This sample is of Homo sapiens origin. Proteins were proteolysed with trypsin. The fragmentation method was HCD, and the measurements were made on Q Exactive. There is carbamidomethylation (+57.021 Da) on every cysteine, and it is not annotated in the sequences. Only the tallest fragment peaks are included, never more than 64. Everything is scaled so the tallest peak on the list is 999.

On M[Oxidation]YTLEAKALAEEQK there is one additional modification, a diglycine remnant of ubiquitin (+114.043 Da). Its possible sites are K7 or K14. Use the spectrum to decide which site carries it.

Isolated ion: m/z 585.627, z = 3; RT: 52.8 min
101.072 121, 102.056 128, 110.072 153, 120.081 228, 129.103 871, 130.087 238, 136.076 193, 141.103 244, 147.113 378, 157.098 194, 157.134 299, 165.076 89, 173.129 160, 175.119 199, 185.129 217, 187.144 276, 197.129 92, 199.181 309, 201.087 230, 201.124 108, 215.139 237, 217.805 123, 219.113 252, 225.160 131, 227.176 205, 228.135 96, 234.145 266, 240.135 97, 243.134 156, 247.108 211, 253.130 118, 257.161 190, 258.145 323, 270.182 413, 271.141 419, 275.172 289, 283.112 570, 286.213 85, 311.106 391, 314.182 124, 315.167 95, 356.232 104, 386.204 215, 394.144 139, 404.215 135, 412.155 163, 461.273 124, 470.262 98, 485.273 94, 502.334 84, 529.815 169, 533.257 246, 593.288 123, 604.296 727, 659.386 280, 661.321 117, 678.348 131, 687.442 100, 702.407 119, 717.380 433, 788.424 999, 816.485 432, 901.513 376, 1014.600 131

The evidence from y_5 at 604.296, y_6 at 717.380 and y_7 at 788.424 fits K7 and not K14. The answer is K7, corresponding to M[Oxidation]YTLEAK[GG]ALAEEQK.

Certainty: 0.99
Peak assignments: 101.072 is imm. Q, 102.056 is imm. E, 129.103 is y_1-H2O, 130.087 is y_1-NH3, 136.076 is imm. Y, 147.113 is y_1, 247.108 is b_2-CH4SO, 257.161 is y_2-H2O, 258.145 is y_2-NH3, 275.172 is y_2, 283.112 is a_2, 311.106 is b_2, 386.204 is y_3-H2O, 394.144 is b_3-H2O, 404.215 is y_3, 412.155 is b_3, 533.257 is y_4, 604.296 is y_5, 661.321 is b_6-CH4SO, 717.380 is y_6, 788.424 is y_7